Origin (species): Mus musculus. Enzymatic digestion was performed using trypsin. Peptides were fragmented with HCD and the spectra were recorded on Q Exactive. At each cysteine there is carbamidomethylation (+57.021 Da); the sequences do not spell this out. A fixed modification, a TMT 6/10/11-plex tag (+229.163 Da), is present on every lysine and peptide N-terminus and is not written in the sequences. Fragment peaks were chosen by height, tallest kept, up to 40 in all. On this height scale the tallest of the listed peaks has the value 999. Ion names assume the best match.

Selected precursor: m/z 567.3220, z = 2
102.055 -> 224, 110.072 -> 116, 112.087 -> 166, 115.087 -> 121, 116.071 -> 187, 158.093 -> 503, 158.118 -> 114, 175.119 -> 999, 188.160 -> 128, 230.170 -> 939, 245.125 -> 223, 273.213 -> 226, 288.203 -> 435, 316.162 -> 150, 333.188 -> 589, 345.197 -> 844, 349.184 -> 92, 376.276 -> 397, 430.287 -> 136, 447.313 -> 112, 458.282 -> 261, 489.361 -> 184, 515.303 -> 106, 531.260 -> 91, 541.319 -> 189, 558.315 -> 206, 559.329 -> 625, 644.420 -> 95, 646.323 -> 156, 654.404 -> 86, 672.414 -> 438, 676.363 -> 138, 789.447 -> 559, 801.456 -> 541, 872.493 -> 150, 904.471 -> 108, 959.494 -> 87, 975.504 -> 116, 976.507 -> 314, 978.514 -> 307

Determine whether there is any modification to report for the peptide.
No, there is none to report.

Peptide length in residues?
8 residues in total.

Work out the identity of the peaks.
y1 175.119
y3 333.188
y6 676.363
y7 789.447
b1 345.197
b2 458.282
b3 559.329
b4 672.414
b5 801.456
b6 872.493
y1-NH3 158.093
y2-NH3 245.125
y3-NH3 316.162
b3-H2O 541.319
b4-H2O 654.404
a2 430.287
a4 644.420
parent-H2O(2+) 558.315
imm. E 102.055
imm. R-NH3 112.087
cleaved tag 230.170

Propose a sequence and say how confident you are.
DITLEASR (99%)